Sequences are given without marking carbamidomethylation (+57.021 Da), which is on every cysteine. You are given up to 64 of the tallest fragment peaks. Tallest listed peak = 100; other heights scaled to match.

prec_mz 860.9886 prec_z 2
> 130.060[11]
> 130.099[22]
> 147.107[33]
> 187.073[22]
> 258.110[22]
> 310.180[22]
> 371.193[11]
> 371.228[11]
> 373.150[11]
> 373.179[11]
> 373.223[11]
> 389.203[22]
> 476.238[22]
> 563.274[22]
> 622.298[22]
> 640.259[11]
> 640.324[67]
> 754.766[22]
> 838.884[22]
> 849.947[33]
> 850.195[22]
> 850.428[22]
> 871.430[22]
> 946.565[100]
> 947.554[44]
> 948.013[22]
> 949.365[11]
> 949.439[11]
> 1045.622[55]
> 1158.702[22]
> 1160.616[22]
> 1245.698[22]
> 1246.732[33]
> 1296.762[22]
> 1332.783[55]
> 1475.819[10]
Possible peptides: {"SSTLSSLVSSSNLVLVK": "probable"}
Elemental formula: C74H133N19O27
Mass error: +0.5 ppm
Cleavages seen: 6 of 16
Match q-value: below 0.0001
Residues the ladder does not order: S1-L4, S9-L15, V16-K17
Peak identities:
> 130.060[11] = ?
> 130.099[22] = ?
> 147.107[33] = ?
> 187.073[22] = ?
> 258.110[22] = b(3)-H2O
> 310.180[22] = ?
> 371.193[11] = b(4)-H2O
> 371.228[11] = ?
> 373.150[11] = ?
> 373.179[11] = ?
> 373.223[11] = ?
> 389.203[22] = b(4)
> 476.238[22] = b(5)
> 563.274[22] = b(6)
> 622.298[22] = ?
> 640.259[11] = ?
> 640.324[67] = ?
> 754.766[22] = ?
> 838.884[22] = ?
> 849.947[33] = ?
> 850.195[22] = ?
> 850.428[22] = ?
> 871.430[22] = ?
> 946.565[100] = y(9)
> 947.554[44] = ?
> 948.013[22] = ?
> 949.365[11] = ?
> 949.439[11] = ?
> 1045.622[55] = y(10)
> 1158.702[22] = y(11)
> 1160.616[22] = ?
> 1245.698[22] = ?
> 1246.732[33] = ?
> 1296.762[22] = ?
> 1332.783[55] = y(13)
> 1475.819[10] = b(15)

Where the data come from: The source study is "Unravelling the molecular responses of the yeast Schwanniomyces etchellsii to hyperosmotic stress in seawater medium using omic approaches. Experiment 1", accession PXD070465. Sample details: organism: Schwanniomyces etchellsii; strain: CECT 11406; material: yeast cells. The digest was prepared with trypsin. Spectra were acquired on TripleTOF 6600+.